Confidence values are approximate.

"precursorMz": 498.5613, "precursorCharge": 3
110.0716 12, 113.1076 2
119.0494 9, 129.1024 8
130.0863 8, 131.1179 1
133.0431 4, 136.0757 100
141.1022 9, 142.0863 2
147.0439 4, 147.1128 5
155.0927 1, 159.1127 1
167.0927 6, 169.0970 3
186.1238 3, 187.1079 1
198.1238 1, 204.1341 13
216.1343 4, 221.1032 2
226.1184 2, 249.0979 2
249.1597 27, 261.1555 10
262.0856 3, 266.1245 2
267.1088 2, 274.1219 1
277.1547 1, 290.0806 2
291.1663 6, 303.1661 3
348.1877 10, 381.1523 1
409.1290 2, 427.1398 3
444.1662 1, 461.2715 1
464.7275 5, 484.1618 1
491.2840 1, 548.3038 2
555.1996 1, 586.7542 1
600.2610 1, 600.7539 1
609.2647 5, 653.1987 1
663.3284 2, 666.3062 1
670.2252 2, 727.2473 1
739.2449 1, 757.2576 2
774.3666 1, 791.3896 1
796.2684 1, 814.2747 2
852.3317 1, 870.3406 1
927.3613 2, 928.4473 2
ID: YIC[+57.0215]EHQD[+57.0215]SISGK 35%; alternatively YIC[+57.0215]EHQDSISGK[+57.0215] 10%
Same sequence; the site is what is uncertain.
Marked peaks (first sequence):
mz,ion
110.0716,imm(H)
129.1024,y1-H2O
130.0863,y1-NH3
133.0431,imm(C(cam))
136.0757,imm(Y)
147.1128,y1
186.1238,y2-H2O
187.1079,y2-NH3
204.1341,y2
249.0979,int. EH-H2O
249.1597,a2
262.0856,int. C[+57.0215]E-CO
266.1245,int. HQ
267.1088,int. EH
274.1219,int. IC[+57.0215]
277.1547,b2
290.0806,int. C[+57.0215]E
291.1663,y3
409.1290,int. C[+57.0215]EH-H2O
427.1398,int. C[+57.0215]EH
464.7275,y8²⁺
491.2840,y5
555.1996,int. C[+57.0215]EHQ
600.2610,y10-H2O²⁺
600.7539,y10-NH3²⁺
609.2647,y10²⁺
663.3284,y6
774.3666,y7-NH3
791.3896,y7
928.4473,y8

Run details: This one is from Equus caballus. The sample: material: synovial fluid; extract: native (no depletion). The digest was prepared with trypsin. Run on Q Exactive.